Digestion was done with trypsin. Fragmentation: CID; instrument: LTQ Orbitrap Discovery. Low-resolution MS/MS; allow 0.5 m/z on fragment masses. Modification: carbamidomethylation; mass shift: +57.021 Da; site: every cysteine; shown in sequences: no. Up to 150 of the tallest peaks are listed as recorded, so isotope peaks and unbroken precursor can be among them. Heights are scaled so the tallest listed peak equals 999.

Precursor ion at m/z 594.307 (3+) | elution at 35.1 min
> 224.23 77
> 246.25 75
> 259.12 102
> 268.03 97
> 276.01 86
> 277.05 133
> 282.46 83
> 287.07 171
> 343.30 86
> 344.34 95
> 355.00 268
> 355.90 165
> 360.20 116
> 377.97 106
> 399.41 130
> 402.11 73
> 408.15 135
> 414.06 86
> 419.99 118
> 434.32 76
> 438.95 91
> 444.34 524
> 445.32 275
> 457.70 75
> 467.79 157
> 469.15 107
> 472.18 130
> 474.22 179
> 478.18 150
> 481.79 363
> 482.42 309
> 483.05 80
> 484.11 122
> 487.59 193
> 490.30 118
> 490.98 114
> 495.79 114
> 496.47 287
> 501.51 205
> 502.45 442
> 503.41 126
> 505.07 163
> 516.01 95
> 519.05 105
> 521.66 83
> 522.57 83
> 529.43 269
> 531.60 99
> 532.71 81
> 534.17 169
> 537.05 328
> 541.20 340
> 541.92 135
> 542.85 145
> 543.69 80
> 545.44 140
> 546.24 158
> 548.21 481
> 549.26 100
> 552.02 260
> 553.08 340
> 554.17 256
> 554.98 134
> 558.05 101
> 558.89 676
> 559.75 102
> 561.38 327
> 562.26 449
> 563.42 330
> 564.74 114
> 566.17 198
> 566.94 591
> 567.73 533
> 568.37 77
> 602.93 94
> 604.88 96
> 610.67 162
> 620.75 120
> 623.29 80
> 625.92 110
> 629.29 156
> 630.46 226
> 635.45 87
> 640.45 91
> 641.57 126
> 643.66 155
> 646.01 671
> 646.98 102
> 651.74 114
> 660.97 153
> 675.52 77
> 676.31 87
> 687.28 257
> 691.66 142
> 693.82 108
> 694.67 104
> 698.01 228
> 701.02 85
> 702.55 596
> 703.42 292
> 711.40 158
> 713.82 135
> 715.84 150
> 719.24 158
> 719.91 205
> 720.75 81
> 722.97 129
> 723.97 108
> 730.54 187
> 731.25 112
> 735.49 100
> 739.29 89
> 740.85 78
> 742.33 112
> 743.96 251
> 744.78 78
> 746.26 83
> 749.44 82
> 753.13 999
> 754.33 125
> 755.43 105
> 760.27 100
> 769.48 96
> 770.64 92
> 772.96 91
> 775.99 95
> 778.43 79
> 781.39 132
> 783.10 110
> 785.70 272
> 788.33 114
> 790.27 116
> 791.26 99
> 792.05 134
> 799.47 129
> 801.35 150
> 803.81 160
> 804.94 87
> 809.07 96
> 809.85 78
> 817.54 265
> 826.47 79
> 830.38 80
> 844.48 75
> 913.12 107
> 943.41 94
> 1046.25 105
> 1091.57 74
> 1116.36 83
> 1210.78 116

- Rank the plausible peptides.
  M[+15.9949]ETLAKEFQDKTAPR
Est. probability: 99%

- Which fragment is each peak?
  246.25 → b4++
277.05 → b2+
343.30 → y3+
444.34 → y4+
481.79 → y8++
502.45 → y13+++
546.24 → y9++
548.21 → b9++
562.26 → b5+
646.01 → y11++
687.28 → y6+
702.55 → y12++
719.91 → b12++
753.13 → y13++
817.54 → y14++
1091.57 → y9+

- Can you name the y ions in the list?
  y3, y4, y6, y8, y9, y11, y12, y13 and y14.

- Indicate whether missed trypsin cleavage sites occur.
  Total missed: 2 (after K6 and K11).

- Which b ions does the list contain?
  b2, b4, b5, b9 and b12.

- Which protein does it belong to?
  Carnitine O-palmitoyltransferase 1, muscle isoform (Cpt1b, Q924X2), residues 204 to 218.